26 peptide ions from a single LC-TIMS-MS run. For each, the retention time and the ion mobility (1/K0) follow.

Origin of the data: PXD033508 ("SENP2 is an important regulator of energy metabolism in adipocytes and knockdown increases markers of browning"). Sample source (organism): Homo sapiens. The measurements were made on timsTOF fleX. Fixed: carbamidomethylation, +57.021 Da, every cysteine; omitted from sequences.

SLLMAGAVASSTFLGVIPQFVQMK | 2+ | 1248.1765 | 80.5 min | 1.320
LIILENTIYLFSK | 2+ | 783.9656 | 79.1 min | 1.039
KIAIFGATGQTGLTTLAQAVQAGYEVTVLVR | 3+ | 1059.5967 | 80.0 min | 1.103
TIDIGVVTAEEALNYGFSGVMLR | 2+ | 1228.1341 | 80.2 min | 1.288
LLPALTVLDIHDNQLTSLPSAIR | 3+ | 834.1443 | 74.8 min | 0.953
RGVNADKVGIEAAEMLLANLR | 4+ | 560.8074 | 78.3 min | 0.851
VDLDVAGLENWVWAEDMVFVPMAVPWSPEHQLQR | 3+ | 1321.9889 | 80.6 min | 1.145
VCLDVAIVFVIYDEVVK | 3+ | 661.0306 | 81.3 min | 0.936
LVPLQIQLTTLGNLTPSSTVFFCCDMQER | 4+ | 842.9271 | 79.7 min | 1.048
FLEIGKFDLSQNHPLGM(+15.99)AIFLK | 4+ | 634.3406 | 62.2 min | 0.908
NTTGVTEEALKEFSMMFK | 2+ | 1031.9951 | 78.7 min | 1.267
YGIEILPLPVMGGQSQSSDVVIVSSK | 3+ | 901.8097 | 75.5 min | 0.977
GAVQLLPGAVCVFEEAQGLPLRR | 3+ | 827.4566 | 76.9 min | 0.914
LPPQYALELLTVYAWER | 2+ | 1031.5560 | 80.3 min | 1.172
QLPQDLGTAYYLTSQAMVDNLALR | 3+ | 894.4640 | 79.6 min | 1.103
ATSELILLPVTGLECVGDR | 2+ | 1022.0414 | 72.3 min | 1.160
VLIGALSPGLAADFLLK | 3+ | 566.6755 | 79.7 min | 0.861
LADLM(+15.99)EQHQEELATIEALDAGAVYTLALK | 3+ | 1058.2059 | 79.3 min | 1.238
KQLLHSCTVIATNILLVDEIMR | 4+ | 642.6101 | 70.1 min | 0.926
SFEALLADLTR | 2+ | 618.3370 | 78.7 min | 0.928
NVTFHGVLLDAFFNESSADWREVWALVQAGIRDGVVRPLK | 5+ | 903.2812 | 80.5 min | 1.056
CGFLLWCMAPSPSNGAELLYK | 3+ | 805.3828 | 79.2 min | 0.918
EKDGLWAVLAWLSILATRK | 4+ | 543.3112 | 80.6 min | 0.832
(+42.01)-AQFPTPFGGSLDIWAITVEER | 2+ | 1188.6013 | 81.0 min | 1.276
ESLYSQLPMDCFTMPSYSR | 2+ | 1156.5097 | 62.0 min | 1.201
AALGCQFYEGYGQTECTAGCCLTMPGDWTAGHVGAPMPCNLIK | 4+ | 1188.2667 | 64.1 min | 1.258